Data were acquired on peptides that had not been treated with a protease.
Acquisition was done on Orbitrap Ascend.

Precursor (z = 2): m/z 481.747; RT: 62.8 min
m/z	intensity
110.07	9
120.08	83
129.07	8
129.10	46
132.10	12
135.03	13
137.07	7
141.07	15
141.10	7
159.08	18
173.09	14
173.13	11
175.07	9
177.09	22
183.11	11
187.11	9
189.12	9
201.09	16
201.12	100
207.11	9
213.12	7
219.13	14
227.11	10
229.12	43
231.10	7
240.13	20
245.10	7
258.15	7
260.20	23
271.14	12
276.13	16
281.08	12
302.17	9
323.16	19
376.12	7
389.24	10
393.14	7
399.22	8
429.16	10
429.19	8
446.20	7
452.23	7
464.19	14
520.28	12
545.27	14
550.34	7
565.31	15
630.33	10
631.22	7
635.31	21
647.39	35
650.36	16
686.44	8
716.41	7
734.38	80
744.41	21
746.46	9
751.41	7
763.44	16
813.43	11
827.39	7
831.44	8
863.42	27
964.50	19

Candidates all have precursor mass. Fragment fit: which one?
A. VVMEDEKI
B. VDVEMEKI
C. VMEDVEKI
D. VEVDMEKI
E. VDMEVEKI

Selected: D, VEVDMEKI. In terms of matched b and y ions, the counts are 4 for A, 5 for B, 5 for C, 8 for D and 4 for E.

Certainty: 0.99
Annotation: 132.10 (y(1)); 201.12 (a(2)); 229.12 (b(2)); 260.20 (y(2)); 376.12 (int(DME)); 389.24 (y(3)); 520.28 (y(4)); 635.31 (y(5)); 734.38 (y(6)); 863.42 (y(7))